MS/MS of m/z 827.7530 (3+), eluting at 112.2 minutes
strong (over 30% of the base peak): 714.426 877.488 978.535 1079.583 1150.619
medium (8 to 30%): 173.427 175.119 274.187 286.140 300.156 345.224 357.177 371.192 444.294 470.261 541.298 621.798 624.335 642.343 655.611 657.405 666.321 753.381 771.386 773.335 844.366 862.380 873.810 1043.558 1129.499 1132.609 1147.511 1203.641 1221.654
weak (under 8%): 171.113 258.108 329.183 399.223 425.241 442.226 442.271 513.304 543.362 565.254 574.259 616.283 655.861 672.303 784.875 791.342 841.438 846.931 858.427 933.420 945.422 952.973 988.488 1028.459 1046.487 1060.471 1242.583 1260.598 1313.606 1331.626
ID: VADALATESSDSLAATTYGNVVAVR [99%]
Modifications: none | Elemental formula: C105H173N29O40 | Calculated mass: 2480.2395 Da | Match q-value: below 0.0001 | Protein: NLPA lipoprotein (CLOSTASPAR_03653, C0D313) | Location: 245-269 | Order taken from the database: V1-A2, S10-D11
What each peak is:
- b2, 171.113
- y1, 175.119
- internal ADA, 258.108
- y2, 274.187
- b3, 286.140
- internal DAL, 300.156
- a4, 329.183
- y3, 345.224
- b4, 357.177
- internal ADAL, 371.192
- y4, 444.294
- b5, 470.261
- a6, 513.304
- b6, 541.298
- y5, 543.362
- b7-H2O, 624.335
- b7, 642.343
- y6, 657.405
- y7, 714.426
- b8-H2O, 753.381
- b8, 771.386
- y17-H2O++, 846.931
- b9, 858.427
- y8, 877.488
- y9, 978.535
- b11, 1060.471
- y10, 1079.583
- b12-H2O, 1129.499
- y11-H2O, 1132.609
- b12, 1147.511
- y11, 1150.619
- y12-H2O, 1203.641
- y12, 1221.654
- b13-H2O, 1242.583
- b13, 1260.598
- b14, 1331.626

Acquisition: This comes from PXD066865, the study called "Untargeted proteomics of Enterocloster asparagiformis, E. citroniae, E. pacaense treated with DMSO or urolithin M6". Conditions of this sample: material: cell lysate; treatment: vehicle (DMSO); time: 4 h. The digest was prepared with trypsin. Instrument | Orbitrap Fusion.